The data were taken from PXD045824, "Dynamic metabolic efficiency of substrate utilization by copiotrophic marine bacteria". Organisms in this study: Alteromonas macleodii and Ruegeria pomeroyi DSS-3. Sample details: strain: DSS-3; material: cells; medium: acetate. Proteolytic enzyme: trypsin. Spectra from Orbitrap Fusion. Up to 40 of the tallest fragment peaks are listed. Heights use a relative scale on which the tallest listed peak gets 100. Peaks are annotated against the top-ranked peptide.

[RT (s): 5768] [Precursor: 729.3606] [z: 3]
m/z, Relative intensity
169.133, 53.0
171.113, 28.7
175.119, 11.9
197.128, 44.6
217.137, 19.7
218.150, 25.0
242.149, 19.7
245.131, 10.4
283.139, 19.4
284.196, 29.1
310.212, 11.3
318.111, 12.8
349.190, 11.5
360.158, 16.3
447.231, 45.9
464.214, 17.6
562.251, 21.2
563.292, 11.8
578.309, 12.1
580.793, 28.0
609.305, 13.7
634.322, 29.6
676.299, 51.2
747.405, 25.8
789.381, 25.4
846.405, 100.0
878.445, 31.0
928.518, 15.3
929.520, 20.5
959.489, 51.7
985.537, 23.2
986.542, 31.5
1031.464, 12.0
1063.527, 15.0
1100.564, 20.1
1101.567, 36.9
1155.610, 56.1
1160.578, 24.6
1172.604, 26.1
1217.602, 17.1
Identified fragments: 175.119 is y1+, 447.231 is y5+, 562.251 is y6+, 676.299 is y7+, 789.381 is y8+, 846.405 is y9+, 959.489 is y10+, 1155.610 is y12+, 578.309 is y12++, 245.131 is b2+, 360.158 is b3+, 1031.464 is b10+, 217.137 is a2+, 169.133 is int PV-CO, 171.113 is int AV, 197.128 is int PV, 284.196 is int IGI, 310.212 is int PVI, 318.111 is int DMA
Likeliest peptide: IMDMAVQNGAPVIGINDSGGAR
Assignment confidence: probable
PTMs: none | Molecular formula: C90H152N28O31S2 | Calculated mass: 2185.0620 Da | Matched intensity: 57% | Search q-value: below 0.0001 | Measured neutral mass: 2185.060 Da | Residues whose order the peaks leave open: I1-M2, M4-A10, P11-V12, S18-A21
Apparently also in the isolation window: GALGPGQMIAVDMAK (2+), giving 218.150 is y2+, 242.149 is b3+, 349.190 is y3+, 464.214 is y4+, 634.322 is y6+, 747.405 is y7+, 878.445 is y8+, 1063.527 is y10+, 1160.578 is y11+, 1217.602 is y12+